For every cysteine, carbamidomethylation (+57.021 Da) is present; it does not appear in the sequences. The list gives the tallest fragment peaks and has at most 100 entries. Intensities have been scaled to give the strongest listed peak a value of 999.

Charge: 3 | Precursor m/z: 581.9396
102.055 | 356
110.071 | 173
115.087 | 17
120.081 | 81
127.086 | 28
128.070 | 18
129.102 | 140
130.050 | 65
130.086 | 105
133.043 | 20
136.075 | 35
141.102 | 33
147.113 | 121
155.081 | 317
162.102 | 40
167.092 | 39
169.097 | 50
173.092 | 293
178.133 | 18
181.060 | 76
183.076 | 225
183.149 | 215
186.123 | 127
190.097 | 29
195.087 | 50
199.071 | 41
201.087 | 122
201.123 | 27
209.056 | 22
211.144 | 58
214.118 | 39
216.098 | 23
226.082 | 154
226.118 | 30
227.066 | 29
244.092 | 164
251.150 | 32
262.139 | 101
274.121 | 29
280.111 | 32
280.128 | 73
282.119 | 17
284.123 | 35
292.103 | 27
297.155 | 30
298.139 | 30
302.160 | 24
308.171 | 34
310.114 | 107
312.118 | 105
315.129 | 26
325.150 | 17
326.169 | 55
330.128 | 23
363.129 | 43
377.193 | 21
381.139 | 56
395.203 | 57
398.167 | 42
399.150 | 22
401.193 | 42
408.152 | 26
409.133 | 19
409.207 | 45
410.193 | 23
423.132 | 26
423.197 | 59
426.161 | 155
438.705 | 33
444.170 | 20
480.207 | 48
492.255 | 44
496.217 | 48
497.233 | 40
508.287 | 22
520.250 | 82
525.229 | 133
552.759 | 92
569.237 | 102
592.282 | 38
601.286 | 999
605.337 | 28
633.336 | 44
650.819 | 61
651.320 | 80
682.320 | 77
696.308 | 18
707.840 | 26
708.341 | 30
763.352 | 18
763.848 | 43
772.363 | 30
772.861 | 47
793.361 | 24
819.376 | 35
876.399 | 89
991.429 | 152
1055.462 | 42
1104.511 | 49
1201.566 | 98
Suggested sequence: EAENVPLN(deam)GHLCFDK
Conf.: high
Other possibilities: none close
Modified residues: deamidation on N8 | Calculated mass: 1742.7934 Da | Organism: Brugia malayi | Order taken from the database: E1-A2
Peaks accounted for: 102.055 = a1 | 110.071 = imm H | 120.081 = imm F | 129.102 = y1-H2O | 130.086 = y1-NH3 | 133.043 = imm C(cam) | 147.113 = y1 | 167.092 = int. GH-CO | 173.092 = a2 | 183.076 = b2-H2O | 183.149 = int. PL-CO | 186.123 = int. NV-CO | 195.087 = int. GH | 201.087 = b2 | 211.144 = int. PL | 214.118 = int. NV | 216.098 = int. EN-CO | 226.082 = int. EN-H2O | 244.092 = int. EN | 251.150 = int. HL | 262.139 = y2 | 274.121 = int. LC | 308.171 = int. GHL | 310.114 = int. N(deam)GH | 312.118 = b3-H2O | 315.129 = int. AEN | 326.169 = int. PLN(deam) | 330.128 = b3 | 409.207 = y3 | 410.193 = y6++ | 423.132 = int. CFD | 423.197 = int. LN(deam)GH | 426.161 = b4-H2O | 438.705 = y7++ | 444.170 = b4 | 496.217 = y8++ | 520.250 = int. PLN(deam)GH | 525.229 = b5-H2O | 552.759 = y9++ | 569.237 = y4 | 592.282 = y10-H2O++ | 601.286 = y10++ | 633.336 = int. PLN(deam)GHL | 650.819 = y11++ | 651.320 = y11++ 13C | 682.320 = y5 | 707.840 = y12++ | 708.341 = y12++ 13C | 763.352 = y13-H2O++ | 763.848 = y13-NH3++ | 772.363 = y13++ | 772.861 = y13++ 13C | 819.376 = y6 | 876.399 = y7 | 991.429 = y8 | 1104.511 = y9 | 1201.566 = y10

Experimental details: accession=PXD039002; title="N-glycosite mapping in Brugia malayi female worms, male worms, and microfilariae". organism=Brugia malayi. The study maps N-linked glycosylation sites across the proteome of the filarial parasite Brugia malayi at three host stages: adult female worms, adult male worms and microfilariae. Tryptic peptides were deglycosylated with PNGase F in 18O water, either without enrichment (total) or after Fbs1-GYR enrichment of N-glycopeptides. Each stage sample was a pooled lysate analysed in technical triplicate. Recorded for this sample: material: whole worms; time: adult male; treatment: PNGase F deglycosylation in 18O water; extract: total tryptic peptides (no enrichment). Peptides were generated by digestion with trypsin. Spectra were acquired on Q Exactive.